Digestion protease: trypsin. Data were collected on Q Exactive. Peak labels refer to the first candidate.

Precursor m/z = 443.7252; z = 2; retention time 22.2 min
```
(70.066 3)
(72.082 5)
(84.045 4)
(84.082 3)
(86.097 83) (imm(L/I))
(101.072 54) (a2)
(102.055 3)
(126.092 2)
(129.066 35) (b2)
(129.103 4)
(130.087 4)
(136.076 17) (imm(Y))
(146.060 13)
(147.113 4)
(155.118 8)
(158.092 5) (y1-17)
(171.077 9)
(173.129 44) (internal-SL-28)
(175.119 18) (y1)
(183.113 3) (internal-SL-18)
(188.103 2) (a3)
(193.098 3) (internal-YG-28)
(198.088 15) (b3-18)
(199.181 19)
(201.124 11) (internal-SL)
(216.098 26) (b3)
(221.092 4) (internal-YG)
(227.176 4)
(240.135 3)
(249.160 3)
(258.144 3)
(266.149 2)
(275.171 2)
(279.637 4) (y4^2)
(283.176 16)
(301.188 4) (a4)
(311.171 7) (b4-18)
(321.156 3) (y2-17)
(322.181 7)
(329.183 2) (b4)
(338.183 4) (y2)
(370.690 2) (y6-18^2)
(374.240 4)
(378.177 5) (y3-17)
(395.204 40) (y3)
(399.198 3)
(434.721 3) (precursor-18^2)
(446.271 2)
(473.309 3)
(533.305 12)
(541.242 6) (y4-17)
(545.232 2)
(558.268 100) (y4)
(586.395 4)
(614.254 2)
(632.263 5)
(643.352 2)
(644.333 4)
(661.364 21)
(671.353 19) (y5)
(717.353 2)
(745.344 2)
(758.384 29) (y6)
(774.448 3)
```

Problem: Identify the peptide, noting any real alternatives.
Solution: {"GASLYGYR": "99%"}

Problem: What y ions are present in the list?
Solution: y1, y2, y3, y4, y5 and y6.

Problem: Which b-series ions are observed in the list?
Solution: b2, b3 and b4.